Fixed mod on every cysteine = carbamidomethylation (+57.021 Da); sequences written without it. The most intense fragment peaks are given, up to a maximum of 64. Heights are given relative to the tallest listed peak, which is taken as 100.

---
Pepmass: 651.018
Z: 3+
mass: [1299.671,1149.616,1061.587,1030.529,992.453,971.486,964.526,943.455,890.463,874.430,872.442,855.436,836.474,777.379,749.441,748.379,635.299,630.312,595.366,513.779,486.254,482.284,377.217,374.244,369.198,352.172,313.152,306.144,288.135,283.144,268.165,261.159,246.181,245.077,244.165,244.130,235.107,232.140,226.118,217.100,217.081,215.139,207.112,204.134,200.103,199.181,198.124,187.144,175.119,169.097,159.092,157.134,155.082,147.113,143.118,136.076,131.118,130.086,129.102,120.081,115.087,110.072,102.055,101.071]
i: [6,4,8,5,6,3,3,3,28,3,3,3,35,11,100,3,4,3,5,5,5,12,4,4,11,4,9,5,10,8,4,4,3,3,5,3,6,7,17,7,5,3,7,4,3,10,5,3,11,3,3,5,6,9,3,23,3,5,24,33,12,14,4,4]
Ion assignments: 101.071 = Q immonium, 102.055 = E immonium, 110.072 = H immonium, 120.081 = F immonium, 155.082 = PG internal, 175.119 = y1, 198.124 = PQ-CO internal, 207.112 = a2, 217.081 = DE-CO internal, 217.100 = b2-H2O, 226.118 = PQ internal, 232.140 = y2, 235.107 = b2, 244.130 = KD internal, 245.077 = DE internal, 268.165 = PGL internal, 288.135 = b3-H2O, 306.144 = b3, 313.152 = PQS internal, 352.172 = y3-NH3, 369.198 = y3, 482.284 = y4, 486.254 = KDEL internal, 595.366 = y5, 749.441 = y7, 777.379 = b7, 836.474 = y8, 872.442 = b8-H2O, 890.463 = b8, 964.526 = y9, 1061.587 = y10, 1299.671 = b12
Candidate: FSAVKDELPQSPGLIHGR (firm, 99%)
Calculated monoisotopic mass: 1950.0323 Da
Explained intensity: 68%
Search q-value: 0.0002
Taxon: Homo sapiens
Residues whose order the peaks leave open: F1-S2, V4-E7

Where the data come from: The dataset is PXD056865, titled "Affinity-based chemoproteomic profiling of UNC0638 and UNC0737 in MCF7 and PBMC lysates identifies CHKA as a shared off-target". The sample was sourced from Homo sapiens. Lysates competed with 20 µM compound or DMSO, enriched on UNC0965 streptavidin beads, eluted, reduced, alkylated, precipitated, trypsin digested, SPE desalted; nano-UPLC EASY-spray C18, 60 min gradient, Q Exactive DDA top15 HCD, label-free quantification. Recorded for this sample: strain: MCF7; material: whole cell lysate; extract: affinity pull-down on immobilised UNC0965 (biotinylated UNC0638). Peptides were produced with trypsin as the protease. MS/MS acquired on Q Exactive. Charge deconvolution was applied to those fragments whose charge was readable.